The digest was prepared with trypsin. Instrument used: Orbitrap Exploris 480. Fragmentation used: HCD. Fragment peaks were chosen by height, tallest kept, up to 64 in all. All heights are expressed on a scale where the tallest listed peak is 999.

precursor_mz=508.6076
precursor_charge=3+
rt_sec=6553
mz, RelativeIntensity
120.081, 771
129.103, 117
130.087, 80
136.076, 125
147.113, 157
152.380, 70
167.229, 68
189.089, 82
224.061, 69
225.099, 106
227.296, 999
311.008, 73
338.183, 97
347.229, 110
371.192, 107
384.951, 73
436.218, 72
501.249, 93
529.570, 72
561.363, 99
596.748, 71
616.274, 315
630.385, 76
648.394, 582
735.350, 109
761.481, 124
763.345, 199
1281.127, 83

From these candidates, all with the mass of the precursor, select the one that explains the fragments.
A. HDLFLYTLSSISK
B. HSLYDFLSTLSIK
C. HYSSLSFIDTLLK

B, sequence HSLYDFLSTLSIK. b and y ions that find a matching peak: 2 for A, 10 for B and 1 for C.

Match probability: 99%
What each peak is: {"y1": 147.11, "y3": 347.23, "y5": 561.36, "y6": 648.39, "y7": 761.48, "b2": 225.10, "b3": 338.18, "b4": 501.25, "b5": 616.27, "b6": 763.35, "y1-H2O": 129.10, "y1-NH3": 130.09, "y6-H2O": 630.39, "a6": 735.35, "int. ST": 189.09, "imm(F)": 120.08, "imm(Y)": 136.08}